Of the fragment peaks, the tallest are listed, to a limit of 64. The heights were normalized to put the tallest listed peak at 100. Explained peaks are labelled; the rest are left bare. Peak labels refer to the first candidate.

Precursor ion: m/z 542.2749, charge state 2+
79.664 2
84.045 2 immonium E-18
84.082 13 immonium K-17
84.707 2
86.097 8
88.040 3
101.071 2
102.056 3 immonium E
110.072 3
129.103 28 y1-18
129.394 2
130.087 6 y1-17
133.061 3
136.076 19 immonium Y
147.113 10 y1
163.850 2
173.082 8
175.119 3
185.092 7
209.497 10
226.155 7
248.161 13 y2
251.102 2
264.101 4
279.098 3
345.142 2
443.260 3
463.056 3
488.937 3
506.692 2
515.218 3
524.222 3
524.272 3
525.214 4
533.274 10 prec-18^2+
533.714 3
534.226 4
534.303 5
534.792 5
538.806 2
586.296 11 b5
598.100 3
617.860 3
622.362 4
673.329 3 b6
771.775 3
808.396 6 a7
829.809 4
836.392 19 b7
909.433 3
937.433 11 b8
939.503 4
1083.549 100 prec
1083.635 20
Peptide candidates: {"SRNVESYTK": "almost certain"}
Mods: none
Elemental formula: C45H74N14O17
Precursor mass error: -0.4 ppm
Share of listed intensity explained: 61%
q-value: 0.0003
Source protein: Dolichyl-diphosphooligosaccharide--protein glycosyltransferase subunit 1 (RPN1, P04843)
Position in protein: 179-187

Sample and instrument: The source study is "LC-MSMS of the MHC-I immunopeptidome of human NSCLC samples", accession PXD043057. Source species: Homo sapiens. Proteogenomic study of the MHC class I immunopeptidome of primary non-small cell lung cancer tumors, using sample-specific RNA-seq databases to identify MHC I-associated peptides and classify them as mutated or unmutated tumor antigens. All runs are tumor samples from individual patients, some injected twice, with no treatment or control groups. No enzymatic digestion preceded the measurement of these peptides. Instrument = orbitrap.